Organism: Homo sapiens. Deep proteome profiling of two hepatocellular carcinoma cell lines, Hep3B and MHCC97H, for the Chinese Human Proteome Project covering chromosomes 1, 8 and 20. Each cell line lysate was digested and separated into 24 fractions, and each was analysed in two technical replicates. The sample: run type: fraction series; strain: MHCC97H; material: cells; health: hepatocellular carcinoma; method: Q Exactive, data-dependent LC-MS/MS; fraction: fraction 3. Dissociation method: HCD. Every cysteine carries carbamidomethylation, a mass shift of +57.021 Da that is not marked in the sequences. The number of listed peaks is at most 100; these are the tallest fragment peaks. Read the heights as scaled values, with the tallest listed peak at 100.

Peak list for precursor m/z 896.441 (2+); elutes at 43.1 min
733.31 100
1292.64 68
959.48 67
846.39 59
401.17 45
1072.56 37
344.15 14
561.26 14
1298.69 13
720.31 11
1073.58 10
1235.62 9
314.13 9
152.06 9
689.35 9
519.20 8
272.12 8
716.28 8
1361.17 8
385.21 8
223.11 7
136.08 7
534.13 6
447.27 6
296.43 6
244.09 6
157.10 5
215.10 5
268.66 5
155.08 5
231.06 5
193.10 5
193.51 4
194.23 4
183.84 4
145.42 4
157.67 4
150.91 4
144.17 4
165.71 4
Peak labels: 561.26 -> y5, 733.31 -> y7 +GD, 846.39 -> y8 +I, 959.48 -> y9 +L, 1072.56 -> y10 +L, 1235.62 -> y11 +Y, 1292.64 -> y12 +G, 231.06 -> b2 +N(deam)D, 344.15 -> b3 +L, 401.17 -> b4 +G, 720.31 -> b7 +VGY, 716.28 -> y7-17, 157.10 -> int. GV, 385.21 -> int. DLGV, 136.08 -> imm. Y
Leading candidate: N(deam)DLGVGYLLIGDNDNAK
Conf.: 99%
Close rivals: none
PTMs: deamidation on N1; Theoretical neutral mass: 1790.8687 Da; Share of listed intensity explained: 74%; Cleavages seen: 10 of 16; Protein's organism: Homo sapiens